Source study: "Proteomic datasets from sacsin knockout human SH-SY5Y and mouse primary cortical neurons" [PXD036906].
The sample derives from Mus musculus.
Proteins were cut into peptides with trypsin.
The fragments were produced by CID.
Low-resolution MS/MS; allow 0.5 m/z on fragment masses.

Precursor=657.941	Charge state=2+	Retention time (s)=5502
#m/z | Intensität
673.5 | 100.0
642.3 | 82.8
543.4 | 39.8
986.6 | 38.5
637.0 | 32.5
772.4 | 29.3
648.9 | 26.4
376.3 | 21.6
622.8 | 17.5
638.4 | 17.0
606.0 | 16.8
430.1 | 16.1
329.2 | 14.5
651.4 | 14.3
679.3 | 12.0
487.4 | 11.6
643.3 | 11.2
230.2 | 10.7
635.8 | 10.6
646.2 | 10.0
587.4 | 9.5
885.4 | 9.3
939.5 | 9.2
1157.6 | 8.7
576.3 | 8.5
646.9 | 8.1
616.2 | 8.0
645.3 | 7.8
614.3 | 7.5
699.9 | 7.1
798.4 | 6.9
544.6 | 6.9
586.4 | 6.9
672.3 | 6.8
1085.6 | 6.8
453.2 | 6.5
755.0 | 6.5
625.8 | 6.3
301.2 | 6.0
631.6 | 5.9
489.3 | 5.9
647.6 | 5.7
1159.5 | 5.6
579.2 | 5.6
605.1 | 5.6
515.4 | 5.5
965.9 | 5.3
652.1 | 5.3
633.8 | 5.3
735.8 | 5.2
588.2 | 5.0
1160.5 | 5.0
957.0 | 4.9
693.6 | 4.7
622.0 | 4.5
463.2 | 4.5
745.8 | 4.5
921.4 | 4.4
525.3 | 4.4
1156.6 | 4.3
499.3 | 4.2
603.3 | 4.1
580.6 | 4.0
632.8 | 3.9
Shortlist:
1. [TMT6plex]-VTIVPSIK[TMT6plex] (confident, 99%)
PTMs: a TMT 6/10/11-plex tag on the N-terminus and a TMT 6/10/11-plex tag on K8 | Molecular formula: C56[13C]8H113N11[15N]2O15 | Explained intensity: 55% | Cleavages seen: 7 of 7 | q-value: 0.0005 | Protein match: SID1 transmembrane family member 1 (Sidt1, Q6AXF6) | Organism: Mus musculus
Identified fragments: 376.3 (y1) | 489.3 (y2) | 576.3 (y3) | 673.5 (y4) | 772.4 (y5) | 885.4 (y6) | 986.6 (y7) | 329.2 (b1) | 430.1 (b2) | 543.4 (b3) | 642.3 (b4) | 939.5 (b7) | 525.3 (b3-H2O) | 921.4 (b7-H2O) | 301.2 (a1) | 515.4 (a3) | 798.4 (a6) | 648.9 (precursor-H2O²⁺) | 643.3 (b4 isotope)